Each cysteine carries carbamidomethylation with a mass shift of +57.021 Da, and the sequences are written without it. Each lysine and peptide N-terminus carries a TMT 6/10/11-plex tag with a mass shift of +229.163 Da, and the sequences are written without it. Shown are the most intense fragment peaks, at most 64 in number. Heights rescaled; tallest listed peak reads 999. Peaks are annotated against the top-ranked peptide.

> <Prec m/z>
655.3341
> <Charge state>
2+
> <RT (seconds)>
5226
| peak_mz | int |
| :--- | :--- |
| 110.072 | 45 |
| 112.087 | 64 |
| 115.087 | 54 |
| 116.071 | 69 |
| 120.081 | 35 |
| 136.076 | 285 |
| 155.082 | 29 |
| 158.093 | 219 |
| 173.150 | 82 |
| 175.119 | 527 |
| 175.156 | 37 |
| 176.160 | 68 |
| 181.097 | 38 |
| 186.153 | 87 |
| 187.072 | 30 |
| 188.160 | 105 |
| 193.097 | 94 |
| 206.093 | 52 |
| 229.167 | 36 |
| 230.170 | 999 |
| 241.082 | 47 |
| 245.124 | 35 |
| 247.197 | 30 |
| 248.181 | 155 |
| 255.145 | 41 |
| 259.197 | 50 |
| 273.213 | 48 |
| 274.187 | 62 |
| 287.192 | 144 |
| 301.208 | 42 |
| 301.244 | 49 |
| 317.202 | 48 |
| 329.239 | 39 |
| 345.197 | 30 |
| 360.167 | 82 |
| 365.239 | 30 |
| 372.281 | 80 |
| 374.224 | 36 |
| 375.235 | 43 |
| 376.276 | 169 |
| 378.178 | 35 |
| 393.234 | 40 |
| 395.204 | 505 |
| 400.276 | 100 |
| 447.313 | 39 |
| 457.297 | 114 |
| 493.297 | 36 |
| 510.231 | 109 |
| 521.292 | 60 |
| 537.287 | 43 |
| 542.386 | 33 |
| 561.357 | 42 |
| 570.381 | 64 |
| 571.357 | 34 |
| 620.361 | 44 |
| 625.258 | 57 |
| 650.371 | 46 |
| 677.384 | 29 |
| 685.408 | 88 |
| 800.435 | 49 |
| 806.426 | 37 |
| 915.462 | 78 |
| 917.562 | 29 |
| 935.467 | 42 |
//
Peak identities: intact tag 230.17; y1 175.12; y3 395.20; imm Y 136.08; y1-NH3 158.09; b1 287.19; b3 457.30; y4 510.23; b2 400.28; b5 685.41; a2 372.28; b7 915.46; imm R-NH3 112.09; b4 570.38; y5 625.26; a1 259.20; b6 800.44; y3-NH3 378.18; a4 542.39
Candidates, best first: {"GLGLDDDGYR": "secure"}
Modifications: only the fixed ones
Monoisotopic mass: 1308.6513 Da
Bond coverage: 8 of 9
Source protein: HIT domain-containing protein (EMIHUDRAFT_436305, R1E452)
Measured neutral mass: 1308.654 Da
Stretches of unproven order: G8-Y9

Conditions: The sample was taken from Emiliania huxleyi. Proteolysis: trypsin. Spectra from Q Exactive HF, fragmentation method HCD.